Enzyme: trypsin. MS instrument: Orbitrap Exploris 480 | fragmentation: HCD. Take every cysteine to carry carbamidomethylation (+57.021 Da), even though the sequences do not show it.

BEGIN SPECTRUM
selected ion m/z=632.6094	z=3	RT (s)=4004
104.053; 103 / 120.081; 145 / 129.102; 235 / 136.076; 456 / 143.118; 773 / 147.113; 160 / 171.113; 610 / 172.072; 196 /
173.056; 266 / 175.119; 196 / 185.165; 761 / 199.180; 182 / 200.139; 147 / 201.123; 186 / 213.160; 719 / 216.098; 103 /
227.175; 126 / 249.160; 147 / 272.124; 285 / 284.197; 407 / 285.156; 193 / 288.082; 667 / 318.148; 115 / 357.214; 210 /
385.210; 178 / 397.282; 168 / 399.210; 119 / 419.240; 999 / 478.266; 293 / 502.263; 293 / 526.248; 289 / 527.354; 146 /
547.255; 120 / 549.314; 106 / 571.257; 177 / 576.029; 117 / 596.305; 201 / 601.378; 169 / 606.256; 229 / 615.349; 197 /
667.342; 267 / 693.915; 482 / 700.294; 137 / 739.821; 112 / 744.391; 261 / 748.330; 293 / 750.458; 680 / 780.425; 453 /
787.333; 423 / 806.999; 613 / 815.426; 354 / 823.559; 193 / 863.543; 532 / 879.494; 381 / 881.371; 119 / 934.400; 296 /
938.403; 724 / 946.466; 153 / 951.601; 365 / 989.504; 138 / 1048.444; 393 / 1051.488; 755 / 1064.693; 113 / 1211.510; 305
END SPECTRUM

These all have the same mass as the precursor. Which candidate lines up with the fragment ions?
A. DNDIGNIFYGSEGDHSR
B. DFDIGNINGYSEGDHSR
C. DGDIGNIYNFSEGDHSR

Pick C, DGDIGNIYNFSEGDHSR. Matches among the b and y ions: 5 for A, 5 for B and 12 for C.

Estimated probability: 99%
Ions assigned: 175.119 -> y1 | 399.210 -> y3 | 571.257 -> y5 | 700.294 -> y6 | 787.333 -> y7 | 934.400 -> y8 | 1048.444 -> y9 | 1211.510 -> y10 | 606.256 -> y10++ | 748.330 -> y13++ | 173.056 -> b2 | 288.082 -> b3 | 739.821 -> y13-NH3++ | 285.156 -> int(IGN) | 120.081 -> imm F | 136.076 -> imm Y
Likely co-fragmented peptide: GIM[+15.9949]MAELPTER, charge 2, m/z 632.31; its peaks: 171.113 -> b2 | 318.148 -> b3 | 502.263 -> y4 | 615.349 -> y5 | 744.391 -> y6 | 815.426 -> y7 | 946.466 -> y8